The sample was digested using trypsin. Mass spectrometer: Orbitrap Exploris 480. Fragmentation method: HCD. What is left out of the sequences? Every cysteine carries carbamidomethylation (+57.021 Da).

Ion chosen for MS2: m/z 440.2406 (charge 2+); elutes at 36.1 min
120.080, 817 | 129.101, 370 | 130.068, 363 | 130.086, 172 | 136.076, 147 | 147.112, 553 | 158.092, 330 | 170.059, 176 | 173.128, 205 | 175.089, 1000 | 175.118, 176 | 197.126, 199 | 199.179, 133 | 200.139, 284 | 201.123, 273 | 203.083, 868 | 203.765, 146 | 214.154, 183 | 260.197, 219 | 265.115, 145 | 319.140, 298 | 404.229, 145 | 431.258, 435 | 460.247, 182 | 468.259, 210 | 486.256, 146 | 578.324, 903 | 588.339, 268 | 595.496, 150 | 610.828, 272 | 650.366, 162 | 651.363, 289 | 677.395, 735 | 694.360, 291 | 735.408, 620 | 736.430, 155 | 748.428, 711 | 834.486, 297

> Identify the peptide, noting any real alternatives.
MAVFGNIK (very high)

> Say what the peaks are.
120.080 is imm. F, 129.101 is y1-H2O, 130.086 is y1-NH3, 147.112 is y1, 175.089 is a2, 203.083 is b2, 260.197 is y2, 319.140 is int FGN, 431.258 is y4, 578.324 is y5, 677.395 is y6, 748.428 is y7

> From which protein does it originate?
Probable V-type proton ATPase subunit H 1 (vha-18, Q20666), residues 143 to 150.

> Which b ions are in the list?
b2.